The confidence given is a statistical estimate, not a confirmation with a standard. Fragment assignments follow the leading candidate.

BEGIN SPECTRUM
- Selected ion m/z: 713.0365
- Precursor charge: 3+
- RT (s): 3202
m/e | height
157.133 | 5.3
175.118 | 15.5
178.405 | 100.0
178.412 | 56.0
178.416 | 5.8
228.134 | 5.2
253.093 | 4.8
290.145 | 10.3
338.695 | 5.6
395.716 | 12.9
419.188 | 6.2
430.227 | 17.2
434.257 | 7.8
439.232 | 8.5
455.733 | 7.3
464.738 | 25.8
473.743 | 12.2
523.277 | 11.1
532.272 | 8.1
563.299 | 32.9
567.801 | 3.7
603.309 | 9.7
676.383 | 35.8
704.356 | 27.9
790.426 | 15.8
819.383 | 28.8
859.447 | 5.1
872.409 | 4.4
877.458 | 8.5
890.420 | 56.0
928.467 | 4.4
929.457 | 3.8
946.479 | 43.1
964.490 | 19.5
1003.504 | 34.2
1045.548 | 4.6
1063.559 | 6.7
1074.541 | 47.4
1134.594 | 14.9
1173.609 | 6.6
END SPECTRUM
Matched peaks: 175.118 = y1, 290.145 = y2, 419.188 = y3, 532.272 = y4, 603.309 = y5, 704.356 = y6, 819.383 = y7, 890.420 = y8, 1003.504 = y9, 1074.541 = y10, 1173.609 = y11, 434.257 = b1, 563.299 = b2, 676.383 = b3, 790.426 = b4, 877.458 = b5, 964.490 = b6, 1063.559 = b7, 1134.594 = b8, 872.409 = y8-H2O, 859.447 = b5-H2O, 946.479 = b6-H2O, 1045.548 = b7-H2O, 228.134 = int(LN)
Best hit: (tmtpro)-EELNSSVAIADTALEDR, 0.99
Elemental formula: C83[13C]7H150N22[15N]2O35; Calculated mass: 2136.0871 Da; Error: +0.3 ppm; Matched intensity: 62%; Bonds covered: 16 of 16; Order not fixed by the main ion series: none

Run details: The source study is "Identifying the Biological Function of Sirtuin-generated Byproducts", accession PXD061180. The origin of the sample is Homo sapiens. Conditions of this sample: strain: HCT116; material: cell lysate; extract: soluble fraction after 48-58 °C heat gradient; multiplexed treatments: water control, O-acetyl-ADP-ribose, ADP-ribose, nicotinamide, NAD, AMP (1 mM each). Enzyme used for proteolysis: trypsin. The fragmentation method was HCD, and the measurements were made on Orbitrap Fusion Lumos.